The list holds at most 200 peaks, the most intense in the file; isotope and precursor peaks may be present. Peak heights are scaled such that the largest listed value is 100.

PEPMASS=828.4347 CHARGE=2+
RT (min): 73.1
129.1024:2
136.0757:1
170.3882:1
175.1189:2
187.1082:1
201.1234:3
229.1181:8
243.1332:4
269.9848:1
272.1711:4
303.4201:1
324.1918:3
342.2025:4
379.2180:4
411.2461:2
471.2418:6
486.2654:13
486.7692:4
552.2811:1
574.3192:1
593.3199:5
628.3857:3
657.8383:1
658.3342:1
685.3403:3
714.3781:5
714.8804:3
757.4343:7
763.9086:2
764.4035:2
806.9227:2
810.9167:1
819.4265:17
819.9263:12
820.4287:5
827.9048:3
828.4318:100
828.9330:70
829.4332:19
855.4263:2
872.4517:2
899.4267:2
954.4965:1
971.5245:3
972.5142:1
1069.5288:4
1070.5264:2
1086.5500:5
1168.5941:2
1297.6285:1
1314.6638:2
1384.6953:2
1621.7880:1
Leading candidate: EVIEVDVDETVRPR (99%)
Formula: C70H118N20O26
Precursor error: +1.3 ppm
Share of listed intensity explained: 94%
Species: Bacillus atrophaeus
Measured neutral mass: 1654.855 Da
Annotated peaks: 175.1189 -> y1; 272.1711 -> y2; 628.3857 -> y5; 757.4343 -> y6; 872.4517 -> y7; 971.5245 -> y8; 486.2654 -> y8++; 1086.5500 -> y9; 593.3199 -> y10++; 1314.6638 -> y11; 657.8383 -> y11++; 714.3781 -> y12++; 763.9086 -> y13++; 229.1181 -> b2; 342.2025 -> b3; 471.2418 -> b4; 685.3403 -> b6; 899.4267 -> b8; 1384.6953 -> b12; 411.2461 -> y3-NH3; 855.4263 -> y7-NH3; 954.4965 -> y8-NH3; 1069.5288 -> y9-NH3; 1168.5941 -> y10-NH3; 1297.6285 -> y11-NH3; 324.1918 -> b3-H2O; 201.1234 -> a2; 819.4265 -> precursor-H2O++; 828.4318 -> precursor++; 243.1332 -> IE internal; 486.7692 -> y8++ isotope; 658.3342 -> y11++ isotope; 714.8804 -> y12++ isotope; 764.4035 -> y13++ isotope; 819.9263 -> precursor-H2O++ isotope; 820.4287 -> precursor-H2O++ 2nd isotope; 828.9330 -> precursor++ isotope; 829.4332 -> precursor++ 2nd isotope; 1070.5264 -> y9-NH3 isotope

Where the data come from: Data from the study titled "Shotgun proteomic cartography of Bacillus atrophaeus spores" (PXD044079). The sample was taken from Bacillus atrophaeus ATCC 9372. Sample conditions: strain: ATCC 9372; material: spores; extract: SDS-PAGE single band, trypsin digest. The proteins were cleaved with trypsin. Spectra from Q Exactive HF.